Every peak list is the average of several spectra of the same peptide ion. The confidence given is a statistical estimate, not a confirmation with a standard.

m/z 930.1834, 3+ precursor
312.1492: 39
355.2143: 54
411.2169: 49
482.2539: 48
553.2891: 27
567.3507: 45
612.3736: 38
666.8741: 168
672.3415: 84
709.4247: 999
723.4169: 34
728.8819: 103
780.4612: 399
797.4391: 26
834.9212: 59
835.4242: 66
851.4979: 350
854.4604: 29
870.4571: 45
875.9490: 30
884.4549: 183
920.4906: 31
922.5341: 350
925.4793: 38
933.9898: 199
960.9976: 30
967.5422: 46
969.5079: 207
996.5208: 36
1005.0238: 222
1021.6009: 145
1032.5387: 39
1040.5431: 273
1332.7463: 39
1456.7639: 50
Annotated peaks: 612.37 = y6, 709.42 = y7 +P, 355.21 = y7²⁺, 780.46 = y8 +A, 851.50 = y9 +A, 922.53 = y10 +A, 1021.60 = y11 +V, 1332.75 = y14 +PDV, 666.87 = y14²⁺, 723.42 = y15²⁺ +L, 567.35 = b5, 797.44 = b7 +TE, 854.46 = b8 +G, 967.54 = b9 +I, 672.34 = b12²⁺ +NFD, 1456.76 = b13 +L, 728.88 = b13²⁺, 834.92 = b15²⁺ +PD, 884.45 = b16²⁺ +V, 933.99 = b17²⁺ +V, 969.51 = b18²⁺ +A, 1005.02 = b19²⁺ +A, 1040.54 = b20²⁺ +A, 875.95 = b16-NH3²⁺, 925.48 = b17-NH3²⁺, 961.00 = b18-NH3²⁺, 312.15 = int PDV, 411.22 = int PDVV, 482.25 = int PDVVA, 553.29 = int PDVVAA, 835.42 = b15²⁺ M+1
Proposed sequence: RVPTITEGINFDLPDVVAAAPPIAGVR [almost certain, 99%]
Modifications: none | Calculated mass: 2787.5283 Da | Intensity explained: 97% | Cleavages seen: 13 of 26 | Stretches of unproven order: R1-I5, T6-E7, N10-D12, P14-D15, P22-R27

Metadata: The sample material stems from Zea mays. Precursors were fragmented using CID.